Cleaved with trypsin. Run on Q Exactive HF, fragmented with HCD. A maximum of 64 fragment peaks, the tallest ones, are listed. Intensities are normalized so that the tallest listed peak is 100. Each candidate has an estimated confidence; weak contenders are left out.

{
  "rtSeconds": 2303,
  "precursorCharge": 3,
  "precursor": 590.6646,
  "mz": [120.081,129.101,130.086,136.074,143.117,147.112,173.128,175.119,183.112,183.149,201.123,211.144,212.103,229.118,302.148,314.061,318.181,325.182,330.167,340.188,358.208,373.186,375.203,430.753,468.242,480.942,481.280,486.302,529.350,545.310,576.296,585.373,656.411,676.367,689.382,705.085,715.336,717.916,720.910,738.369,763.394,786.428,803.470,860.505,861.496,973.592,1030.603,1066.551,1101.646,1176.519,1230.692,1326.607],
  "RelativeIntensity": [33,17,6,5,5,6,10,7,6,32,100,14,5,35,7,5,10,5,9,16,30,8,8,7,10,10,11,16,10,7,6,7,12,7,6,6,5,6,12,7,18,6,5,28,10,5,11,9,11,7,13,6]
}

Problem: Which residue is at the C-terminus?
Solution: The residue is lysine (K).

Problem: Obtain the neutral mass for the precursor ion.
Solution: From (m/z − 1.00728) × 3 we get 1768.972 Da.

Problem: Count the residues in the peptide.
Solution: Residues: 17.

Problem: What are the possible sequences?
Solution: DITPIEAGIGFAVKPNK [almost certain]

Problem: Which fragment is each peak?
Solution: 120.081 Imm-F, 129.101 y1-H2O, 130.086 y1-NH3, 147.112 y1, 183.149 int(PI-CO), 201.123 a2, 211.144 int(PI), 212.103 int(PN), 229.118 b2, 318.181 int(IGF), 330.167 b3, 340.188 int(PIE), 358.208 y3, 375.203 int(GIGF), 430.753 y8 2+, 468.242 int(PIEAG), 480.942 y14 3+, 481.280 y14 3+ iso1, 486.302 y4, 585.373 y5, 656.411 y6, 720.910 y14 2+, 803.470 y7, 860.505 y8, 973.592 y9, 1030.603 y10, 1101.646 y11, 1230.692 y12